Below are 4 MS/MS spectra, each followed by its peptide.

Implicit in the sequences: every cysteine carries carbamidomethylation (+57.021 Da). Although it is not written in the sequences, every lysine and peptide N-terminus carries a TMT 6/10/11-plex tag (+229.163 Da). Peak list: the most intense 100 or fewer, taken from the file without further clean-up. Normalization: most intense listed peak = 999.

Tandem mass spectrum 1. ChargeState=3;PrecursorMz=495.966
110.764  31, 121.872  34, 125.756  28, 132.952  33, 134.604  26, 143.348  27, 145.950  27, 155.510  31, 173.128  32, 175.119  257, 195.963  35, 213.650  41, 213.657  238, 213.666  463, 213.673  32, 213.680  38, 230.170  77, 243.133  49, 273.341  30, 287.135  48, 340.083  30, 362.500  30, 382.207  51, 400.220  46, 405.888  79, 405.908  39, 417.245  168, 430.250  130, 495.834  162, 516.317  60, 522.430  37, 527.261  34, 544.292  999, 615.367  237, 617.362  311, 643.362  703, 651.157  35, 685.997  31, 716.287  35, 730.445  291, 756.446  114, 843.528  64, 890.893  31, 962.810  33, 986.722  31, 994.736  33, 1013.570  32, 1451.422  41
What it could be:
  AENVLLTVLER - secure, 99%
Peak assignments: b3 at 544.29 | b4 at 643.36 | y5 at 617.36 | y6 at 730.45 | y1 at 175.12 | a4 at 615.37 | y3 at 417.25 | b2 at 430.25 | b5 at 756.45 | tag ion at 230.17 | y7 at 843.53 | y4 at 516.32 | internal LE at 243.13 | y2-NH3 at 287.14 | y3-NH3 at 400.22 | b3-NH3 at 527.26

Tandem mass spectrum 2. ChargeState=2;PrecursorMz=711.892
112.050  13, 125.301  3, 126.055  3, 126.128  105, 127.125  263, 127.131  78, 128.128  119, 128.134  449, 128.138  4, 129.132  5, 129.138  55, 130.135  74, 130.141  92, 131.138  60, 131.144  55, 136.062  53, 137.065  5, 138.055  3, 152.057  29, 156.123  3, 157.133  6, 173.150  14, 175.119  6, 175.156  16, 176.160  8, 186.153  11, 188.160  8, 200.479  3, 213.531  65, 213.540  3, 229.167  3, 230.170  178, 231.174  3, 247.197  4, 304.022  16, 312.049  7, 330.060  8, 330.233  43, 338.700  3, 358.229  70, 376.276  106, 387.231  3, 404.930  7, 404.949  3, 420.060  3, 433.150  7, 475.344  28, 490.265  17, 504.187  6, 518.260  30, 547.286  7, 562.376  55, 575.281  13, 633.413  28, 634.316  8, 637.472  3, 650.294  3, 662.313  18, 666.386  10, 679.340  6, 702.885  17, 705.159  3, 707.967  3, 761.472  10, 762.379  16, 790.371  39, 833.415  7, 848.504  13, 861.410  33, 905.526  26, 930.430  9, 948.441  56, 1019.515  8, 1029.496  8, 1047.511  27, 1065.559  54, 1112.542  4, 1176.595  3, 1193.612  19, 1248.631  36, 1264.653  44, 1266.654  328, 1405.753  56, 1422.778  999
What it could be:
  QCGSQASVK - secure, 99%
Peak assignments: precursor at 1422.78 | reporter at 128.13 | reporter at 127.13 | tag ion at 230.17 | reporter at 128.13 | y1 at 376.28 | reporter at 126.13 | reporter at 130.14 | reporter at 127.13 | reporter at 130.14 | b1 at 358.23 | reporter at 131.14 | b7 at 948.44 | y3 at 562.38 | reporter at 129.14 | reporter at 131.14 | y8 at 1065.56 | a1 at 330.23 | b5 at 790.37 | b6 at 861.41 | b2 at 518.26 | y2 at 475.34 | y4 at 633.41 | b8 at 1047.51 | y7 at 905.53 | b4 at 662.31 | precursor-H2O²⁺ at 702.89 | a2 at 490.27 | a5 at 762.38 | b3 at 575.28 | y6 at 848.50 | y5 at 761.47 | b7-H2O at 930.43 | a8 at 1019.52 | b8-H2O at 1029.50 | a4 at 634.32 | a3 at 547.29 | a6 at 833.42 | internal CGSQ at 433.15 | reporter at 129.13 | reporter at 128.14 | tag ion isotope at 231.17

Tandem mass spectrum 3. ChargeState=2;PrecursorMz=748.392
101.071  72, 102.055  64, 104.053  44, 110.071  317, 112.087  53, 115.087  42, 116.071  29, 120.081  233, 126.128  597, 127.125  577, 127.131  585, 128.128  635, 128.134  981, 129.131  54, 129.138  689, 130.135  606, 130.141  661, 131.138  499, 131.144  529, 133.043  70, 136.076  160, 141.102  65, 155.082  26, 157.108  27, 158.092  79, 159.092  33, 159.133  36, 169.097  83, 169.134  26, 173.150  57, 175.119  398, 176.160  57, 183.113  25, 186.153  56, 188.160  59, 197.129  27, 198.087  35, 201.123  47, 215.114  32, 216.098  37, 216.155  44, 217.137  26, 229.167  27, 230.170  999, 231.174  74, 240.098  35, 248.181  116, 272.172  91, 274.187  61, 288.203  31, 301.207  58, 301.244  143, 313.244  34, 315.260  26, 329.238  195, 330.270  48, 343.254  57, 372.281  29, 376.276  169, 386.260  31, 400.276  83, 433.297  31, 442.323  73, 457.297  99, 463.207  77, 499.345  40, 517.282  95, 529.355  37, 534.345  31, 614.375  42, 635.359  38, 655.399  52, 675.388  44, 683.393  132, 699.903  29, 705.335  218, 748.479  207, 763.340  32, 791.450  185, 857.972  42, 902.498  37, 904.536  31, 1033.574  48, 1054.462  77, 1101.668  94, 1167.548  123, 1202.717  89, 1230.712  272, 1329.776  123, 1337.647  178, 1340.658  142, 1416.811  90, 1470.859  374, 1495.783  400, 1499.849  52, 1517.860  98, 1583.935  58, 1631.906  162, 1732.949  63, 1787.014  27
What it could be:
  VLSFDIECAGR - secure, 99%
Peak assignments: tag ion at 230.17 | reporter at 128.13 | reporter at 129.14 | reporter at 130.14 | reporter at 128.13 | reporter at 130.14 | reporter at 126.13 | reporter at 127.13 | reporter at 127.13 | reporter at 131.14 | reporter at 131.14 | precursor at 1495.78 | y1 at 175.12 | F immonium at 120.08 | y6 at 705.34 | b1 at 329.24 | b5 at 791.45 | a1 at 301.24 | y10 at 1167.55 | y1-NH3 at 158.09 | y4 at 463.21 | y9 at 1054.46 | tag ion isotope at 231.17 | b2 at 442.32 | C(cam) immonium at 133.04 | E immonium at 102.06 | reporter at 129.13 | R-NH3 immonium at 112.09 | b7 at 1033.57 | b3 at 529.36 | y2-NH3 at 215.11 | b6 at 904.54 | y1-H2O at 157.11

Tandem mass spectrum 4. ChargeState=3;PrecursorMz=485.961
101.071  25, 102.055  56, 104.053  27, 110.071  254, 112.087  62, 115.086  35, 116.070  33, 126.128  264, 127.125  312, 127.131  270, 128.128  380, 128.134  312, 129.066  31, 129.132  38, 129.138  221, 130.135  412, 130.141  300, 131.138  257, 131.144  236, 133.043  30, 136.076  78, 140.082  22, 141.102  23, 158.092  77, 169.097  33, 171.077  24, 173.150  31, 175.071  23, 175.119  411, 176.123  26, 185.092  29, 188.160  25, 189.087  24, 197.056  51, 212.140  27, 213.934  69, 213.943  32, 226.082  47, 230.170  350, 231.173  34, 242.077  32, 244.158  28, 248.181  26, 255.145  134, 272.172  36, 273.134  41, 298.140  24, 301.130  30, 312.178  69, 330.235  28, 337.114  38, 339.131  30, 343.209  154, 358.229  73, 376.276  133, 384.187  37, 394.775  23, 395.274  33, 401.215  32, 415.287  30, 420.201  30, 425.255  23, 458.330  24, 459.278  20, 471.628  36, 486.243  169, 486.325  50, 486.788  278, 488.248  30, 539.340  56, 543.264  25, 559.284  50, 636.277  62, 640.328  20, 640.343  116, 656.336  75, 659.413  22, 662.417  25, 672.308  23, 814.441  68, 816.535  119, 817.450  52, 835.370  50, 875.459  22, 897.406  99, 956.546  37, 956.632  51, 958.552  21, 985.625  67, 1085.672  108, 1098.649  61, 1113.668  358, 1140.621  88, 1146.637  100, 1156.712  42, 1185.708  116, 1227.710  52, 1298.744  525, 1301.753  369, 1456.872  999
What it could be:
  QTKPAEAPR - secure, 99%
Peak assignments: reporter at 130.14 | y1 at 175.12 | reporter at 128.13 | b6 at 1113.67 | tag ion at 230.17 | reporter at 127.13 | reporter at 128.13 | reporter at 130.14 | reporter at 127.13 | reporter at 126.13 | reporter at 131.14 | reporter at 131.14 | reporter at 129.14 | y3 at 343.21 | y2-NH3 at 255.15 | b3 at 816.54 | y6 at 640.34 | a6 at 1085.67 | y1-NH3 at 158.09 | b1 at 358.23 | R-NH3 immonium at 112.09 | y8 at 1098.65 | E immonium at 102.06 | reporter at 129.13 | y2 at 272.17 | tag ion isotope at 231.17 | a1 at 330.24 | y1 isotope at 176.12 | Q immonium at 101.07 | internal PAE at 298.14 | b2 at 459.28

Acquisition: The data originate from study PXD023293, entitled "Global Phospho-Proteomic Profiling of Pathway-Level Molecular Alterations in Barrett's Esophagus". The sample analysed here came from Homo sapiens. Proteolytic enzyme: trypsin. Acquisition was done on Q Exactive HF-X. Fragment peaks have been charge-reduced to 1+ wherever their charge could be determined.